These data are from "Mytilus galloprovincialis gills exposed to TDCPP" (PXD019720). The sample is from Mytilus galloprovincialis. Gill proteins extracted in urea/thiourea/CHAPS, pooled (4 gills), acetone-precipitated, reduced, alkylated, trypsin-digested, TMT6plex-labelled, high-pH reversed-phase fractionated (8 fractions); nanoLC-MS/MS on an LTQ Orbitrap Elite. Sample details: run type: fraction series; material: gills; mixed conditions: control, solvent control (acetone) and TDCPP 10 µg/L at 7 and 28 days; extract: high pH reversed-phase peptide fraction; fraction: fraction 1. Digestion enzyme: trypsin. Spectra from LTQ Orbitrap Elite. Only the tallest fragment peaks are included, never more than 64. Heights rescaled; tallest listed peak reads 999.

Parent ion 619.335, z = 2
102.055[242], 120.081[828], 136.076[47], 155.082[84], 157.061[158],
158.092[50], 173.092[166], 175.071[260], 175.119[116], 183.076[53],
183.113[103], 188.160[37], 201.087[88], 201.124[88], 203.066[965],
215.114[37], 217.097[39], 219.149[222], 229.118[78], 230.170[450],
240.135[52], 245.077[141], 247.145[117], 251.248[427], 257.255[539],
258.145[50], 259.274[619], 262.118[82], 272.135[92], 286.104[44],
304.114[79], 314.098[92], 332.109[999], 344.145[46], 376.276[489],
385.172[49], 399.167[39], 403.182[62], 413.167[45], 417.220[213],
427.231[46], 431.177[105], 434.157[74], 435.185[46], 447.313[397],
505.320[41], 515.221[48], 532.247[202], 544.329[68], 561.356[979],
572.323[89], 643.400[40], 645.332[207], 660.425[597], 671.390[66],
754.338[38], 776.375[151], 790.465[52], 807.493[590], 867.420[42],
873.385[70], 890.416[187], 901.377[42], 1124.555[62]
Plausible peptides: {"SDEVFVNAK[TMT6plex]": "near certain"}
Elemental formula: C52[13C]4H89N12[15N]O18
Calculated mass: 1236.6553 Da
Matched intensity: 64%
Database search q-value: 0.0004
Protein match: non-specific serine/threonine protein kinase (MGAL_10B094102, A0A8B6HFZ0)
Residues: 126-134
Measured neutral mass: 1236.655 Da
Fragment ions: y1 376.28, y2 447.31, y3 561.36, y4 660.43, y5 807.49, b2 203.07, b3 332.11, b4 431.18, y3-NH3 544.33, y4-NH3 643.40, y5-NH3 790.47, b3-H2O 314.10, b4-H2O 413.17, a2 175.07, a3 304.11, a4 403.18, int. EV-CO 201.12, int. VF-CO 219.15, int. EV 229.12, int. DE 245.08, int. VF 247.15, int. DEV 344.15, immonium E 102.06, immonium F 120.08, cleaved tag 230.17